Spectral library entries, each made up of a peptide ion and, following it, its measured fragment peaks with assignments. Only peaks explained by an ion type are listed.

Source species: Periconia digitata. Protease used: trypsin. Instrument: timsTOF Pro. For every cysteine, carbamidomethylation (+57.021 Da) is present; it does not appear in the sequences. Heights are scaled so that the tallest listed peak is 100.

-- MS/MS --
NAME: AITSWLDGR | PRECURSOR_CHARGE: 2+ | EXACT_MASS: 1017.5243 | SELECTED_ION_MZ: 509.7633
232.135  1 y2 | 330.141  2 y3-NH3 | 347.165  5 y3 | 417.702  1 y7++ | 460.245  13 y4
646.325  35 y5 | 654.356  1 b6-H2O | 715.346  2 y6-H2O | 733.357  46 y6 | 816.389  4 y7-H2O
834.403  100 y7 | 947.488  2 y8
Assignment confidence: 99%

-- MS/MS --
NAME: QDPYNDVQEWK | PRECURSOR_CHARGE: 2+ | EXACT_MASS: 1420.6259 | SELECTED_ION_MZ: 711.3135
324.114  3 b3-NH3 | 333.189  3 y2 | 462.230  9 y3 | 490.190  3 internal DPYN | 589.260  3 internal PYNDV
689.347  8 y5 | 804.383  21 y6 | 832.354  3 b7 | 918.439  9 y7 | 942.391  5 b8-H2O
1071.443  3 b9-H2O | 1178.542  100 y9 | 1293.560  4 y10
Assignment confidence: 99%

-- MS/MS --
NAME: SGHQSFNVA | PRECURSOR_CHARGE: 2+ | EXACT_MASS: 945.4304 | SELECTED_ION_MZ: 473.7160
410.183  5 b4 | 497.204  15 b5 | 626.257  10 b6-H2O | 644.268  9 b6 | 730.326  20 a7
740.308  7 b7-H2O | 758.318  100 b7 | 857.386  18 b8
Assignment confidence: 95%

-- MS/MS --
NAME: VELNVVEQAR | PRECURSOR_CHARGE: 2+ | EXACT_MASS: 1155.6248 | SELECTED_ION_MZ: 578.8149
229.127  7 y2-NH3 | 529.289  7 y9++ | 555.306  13 b5 | 584.316  7 y5-H2O | 602.324  48 y5
701.387  51 y6 | 815.432  100 y7 | 928.518  78 y8 | 1057.562  8 y9
Assignment confidence: 99%

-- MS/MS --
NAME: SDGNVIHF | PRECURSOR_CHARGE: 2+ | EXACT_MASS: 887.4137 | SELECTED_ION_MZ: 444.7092
251.148  3 internal IH | 303.141  37 y2 | 356.113  3 b4-H2O | 386.163  3 internal DGNV | 392.682  2 y7-NH3++
416.222  18 y3 | 497.280  3 y4-H2O | 515.291  15 y4 | 568.269  2 b6-H2O | 629.349  49 y5
669.336  6 y6-NH3 | 686.358  100 y6 | 783.385  6 y7-H2O | 784.357  3 y7-NH3 | 801.383  40 y7
Assignment confidence: 99%